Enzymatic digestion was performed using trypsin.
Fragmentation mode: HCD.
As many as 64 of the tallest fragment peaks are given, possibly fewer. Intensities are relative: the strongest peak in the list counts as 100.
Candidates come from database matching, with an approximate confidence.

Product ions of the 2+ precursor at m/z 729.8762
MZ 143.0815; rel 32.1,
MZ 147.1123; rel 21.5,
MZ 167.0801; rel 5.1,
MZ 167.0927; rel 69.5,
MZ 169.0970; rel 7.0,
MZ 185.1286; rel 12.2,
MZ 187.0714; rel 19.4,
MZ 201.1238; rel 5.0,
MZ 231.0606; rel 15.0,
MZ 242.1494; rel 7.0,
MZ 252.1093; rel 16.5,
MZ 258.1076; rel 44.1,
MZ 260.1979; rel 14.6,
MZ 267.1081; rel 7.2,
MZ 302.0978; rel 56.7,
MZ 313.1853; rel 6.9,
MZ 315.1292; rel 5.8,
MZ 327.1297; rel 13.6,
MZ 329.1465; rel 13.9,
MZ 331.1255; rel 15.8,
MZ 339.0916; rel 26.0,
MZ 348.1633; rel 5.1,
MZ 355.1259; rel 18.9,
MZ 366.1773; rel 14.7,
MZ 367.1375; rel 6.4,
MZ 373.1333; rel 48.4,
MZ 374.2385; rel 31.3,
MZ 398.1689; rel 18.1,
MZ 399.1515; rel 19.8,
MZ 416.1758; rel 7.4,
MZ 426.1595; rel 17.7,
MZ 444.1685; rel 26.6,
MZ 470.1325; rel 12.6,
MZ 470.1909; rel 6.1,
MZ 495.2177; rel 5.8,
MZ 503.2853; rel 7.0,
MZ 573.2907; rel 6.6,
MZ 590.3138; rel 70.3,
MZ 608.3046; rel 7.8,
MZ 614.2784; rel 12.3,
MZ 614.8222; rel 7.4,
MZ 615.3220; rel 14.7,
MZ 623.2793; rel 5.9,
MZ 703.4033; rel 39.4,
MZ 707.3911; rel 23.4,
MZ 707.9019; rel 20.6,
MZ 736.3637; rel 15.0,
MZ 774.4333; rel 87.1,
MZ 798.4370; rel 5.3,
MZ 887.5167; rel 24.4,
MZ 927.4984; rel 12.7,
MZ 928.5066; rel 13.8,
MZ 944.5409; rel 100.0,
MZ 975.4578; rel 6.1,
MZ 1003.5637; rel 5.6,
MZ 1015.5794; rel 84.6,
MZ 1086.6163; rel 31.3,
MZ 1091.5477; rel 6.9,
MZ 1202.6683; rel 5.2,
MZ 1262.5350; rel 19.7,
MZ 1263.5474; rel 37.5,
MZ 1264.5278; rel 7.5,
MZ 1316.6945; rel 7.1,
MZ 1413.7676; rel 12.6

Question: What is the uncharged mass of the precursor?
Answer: Neutral mass: 1457.738 Da; formula: (m/z − 1.00728) × 2.

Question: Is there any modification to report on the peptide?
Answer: No modification to report.

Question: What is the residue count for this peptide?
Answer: The peptide has 15 residues.

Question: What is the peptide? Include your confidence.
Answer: AADDAAGLAISENLK
Assignment confidence: very high
Other possibilities: n/a

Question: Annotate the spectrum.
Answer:
mz,ion
147.1123,y1
260.1979,y2
374.2385,y3
503.2853,y4
590.3138,y5
703.4033,y6
774.4333,y7
887.5167,y8
944.5409,y9
1015.5794,y10
1086.6163,y11
143.0815,b2
258.1076,b3
373.1333,b4
444.1685,b5
573.2907,y5-NH3
927.4984,y9-NH3
355.1259,b4-H2O
426.1595,b5-H2O
416.1758,a5
185.1286,int LA
187.0714,int AD
201.1238,int IS
231.0606,int DD
242.1494,int AGL
302.0978,int ADD
313.1853,int AAGL
315.1292,int DAAG
331.1255,int SEN
928.5066,y9-NH3 13C

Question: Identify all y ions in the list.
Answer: y1, y2, y3, y4, y5, y6, y7, y8, y9, y10 and y11.

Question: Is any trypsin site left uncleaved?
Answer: Zero missed sites.

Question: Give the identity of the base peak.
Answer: Ion: y9. m/z: 944.5409. Corresponds to the last 9 residues (GLAISENLK), charge 1+.

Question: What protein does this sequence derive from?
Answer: Flagellin (B9G79_16260, A0A1Z3NC17, Bdellovibrio bacteriovorus), residues 41 to 55; the same sequence is also encoded elsewhere (other genes: 8).